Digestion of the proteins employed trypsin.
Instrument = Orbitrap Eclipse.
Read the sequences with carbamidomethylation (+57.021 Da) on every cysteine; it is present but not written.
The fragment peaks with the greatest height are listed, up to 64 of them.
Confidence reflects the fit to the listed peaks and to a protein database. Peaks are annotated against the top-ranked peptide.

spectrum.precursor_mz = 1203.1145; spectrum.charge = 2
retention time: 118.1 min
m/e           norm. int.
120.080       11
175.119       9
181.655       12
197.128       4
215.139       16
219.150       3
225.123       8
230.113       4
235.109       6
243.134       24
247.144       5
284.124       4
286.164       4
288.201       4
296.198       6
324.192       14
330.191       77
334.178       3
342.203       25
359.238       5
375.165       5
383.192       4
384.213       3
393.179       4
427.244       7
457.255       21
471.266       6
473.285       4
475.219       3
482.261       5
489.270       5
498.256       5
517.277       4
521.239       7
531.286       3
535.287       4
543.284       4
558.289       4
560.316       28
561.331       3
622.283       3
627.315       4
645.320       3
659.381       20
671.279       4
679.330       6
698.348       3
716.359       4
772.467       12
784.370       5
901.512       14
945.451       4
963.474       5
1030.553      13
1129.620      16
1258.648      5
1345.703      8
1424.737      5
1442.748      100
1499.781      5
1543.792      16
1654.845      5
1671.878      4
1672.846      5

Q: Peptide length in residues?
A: Its length is 22 residues.

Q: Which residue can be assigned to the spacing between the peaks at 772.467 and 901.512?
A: Taking the difference yields 129.045, in agreement with glutamate (E), residue mass 129.043.

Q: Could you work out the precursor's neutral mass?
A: 2404.214 Da = 2 × (m/z − 1.00728).

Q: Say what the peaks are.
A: 175.119 is y1 +R; 288.201 is y2 +L; 359.238 is y3 +A; 473.285 is y4 +N; 560.316 is y5 +S; 659.381 is y6 +V; 772.467 is y7 +L; 901.512 is y8 +E; 1030.553 is y9 +E; 1129.620 is y10 +V; 1258.648 is y11 +E; 1345.703 is y12 +S; 1442.748 is y13 +P; 1543.792 is y14 +T; 243.134 is b2 +EL; 342.203 is b3 +V; 489.270 is b4 +F; 963.474 is b9; 543.284 is y5-NH3; 1424.737 is y13-H2O; 1654.845 is y15-NH3; 225.123 is b2-H2O; 324.192 is b3-H2O; 471.266 is b4-H2O; 558.289 is b5-H2O; 645.320 is b6-H2O; 716.359 is b7-H2O; 215.139 is a2; 219.150 is int(VF-CO); 230.113 is int(QT); 235.109 is int(FS); 247.144 is int(VF); 334.178 is int(VFS); 393.179 is int(FSSA); 120.080 is immonium F

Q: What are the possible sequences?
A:
  ELVFSSAQTPSEVEELVSNALR - almost certain

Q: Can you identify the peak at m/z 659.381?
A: m/z 659.381: y6, the last 6 residues (VSNALR), charge 1+.

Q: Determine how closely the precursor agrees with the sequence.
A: By calculation the m/z is 1203.1134, which means an error of +0.9 ppm.